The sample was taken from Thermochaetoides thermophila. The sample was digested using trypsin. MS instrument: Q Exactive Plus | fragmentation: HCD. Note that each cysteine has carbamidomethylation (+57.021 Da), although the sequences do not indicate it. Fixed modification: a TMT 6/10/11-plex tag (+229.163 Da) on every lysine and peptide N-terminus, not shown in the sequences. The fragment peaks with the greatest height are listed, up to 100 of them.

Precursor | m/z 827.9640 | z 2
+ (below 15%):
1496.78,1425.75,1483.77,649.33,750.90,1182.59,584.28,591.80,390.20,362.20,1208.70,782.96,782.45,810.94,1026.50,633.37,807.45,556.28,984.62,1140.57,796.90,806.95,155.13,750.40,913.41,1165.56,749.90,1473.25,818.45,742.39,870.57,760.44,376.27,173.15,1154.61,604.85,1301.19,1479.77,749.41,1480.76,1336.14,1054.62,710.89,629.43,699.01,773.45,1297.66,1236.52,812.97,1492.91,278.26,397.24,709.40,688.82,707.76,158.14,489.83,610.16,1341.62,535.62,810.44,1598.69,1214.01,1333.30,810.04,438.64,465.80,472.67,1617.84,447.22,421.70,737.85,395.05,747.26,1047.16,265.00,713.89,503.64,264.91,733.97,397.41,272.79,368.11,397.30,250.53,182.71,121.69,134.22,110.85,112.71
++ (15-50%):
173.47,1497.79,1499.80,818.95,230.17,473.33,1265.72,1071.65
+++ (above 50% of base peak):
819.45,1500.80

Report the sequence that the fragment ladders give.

The precursor, m/z 827.9640 with charge state 2+, has neutral mass 1653.913 Da.

y fragments, read from the C-terminus, starting with one water and one proton (19.018):
y1 376.27: +357.25 = K(+229.16)
y2 473.33: +97.06 = P
y3 629.43: +156.10 = R
y5 870.57: +241.14 = a gap that may be L/I + Q (this step gives no order)
y6 984.62: +114.05 = N
y7 1071.65: +87.03 = S
y8 1208.70: +137.05 = H
y9 1265.72: +57.02 = G
Last y ion to whole peptide (MH+): 389.20 = C(+57.02) with the terminal +229.16

The b-ion series, read from the N-terminus, with a start of 1.007 (one proton):
b1 390.20: +389.19 = C(+57.02) with the terminal +229.16
b2 447.22: +57.02 = G
b3 584.28: +137.06 = H
b ion 913.41: +329.13 = a stretch of undetermined residues
b ion 1026.50: +113.09 = L/I
b ion 1182.59: +156.09 = R
How far from the last b ion to MH+ minus water? 454.32 = a gap that may be K(+229.16) + P (this step gives no order)

Given the precursor mass, the b ion at 913.41 and the y ion at 870.57 break bonds that are 128.05 apart: Q

With a calculated mass of 1653.914 Da, CGHSNQLRPK is the matched peptide. The ladders do not distinguish L from I.

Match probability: 0.99
Explained peaks:
376.27 y1+
473.33 y2+
629.43 y3+
870.57 y5+
984.62 y6+
1071.65 y7+
1208.70 y8+
604.85 y8++
1265.72 y9+
633.37 y9++
390.20 b1+
447.22 b2+
584.28 b3+
913.41 b6+
1026.50 b7+
1182.59 b8+
591.80 b8++
1054.62 y7-NH3+
1165.56 b8-NH3+
362.20 a1+
556.28 a3+
1154.61 a8+
818.95 precursor-H2O++
819.45 precursor-NH3++
230.17 tag ion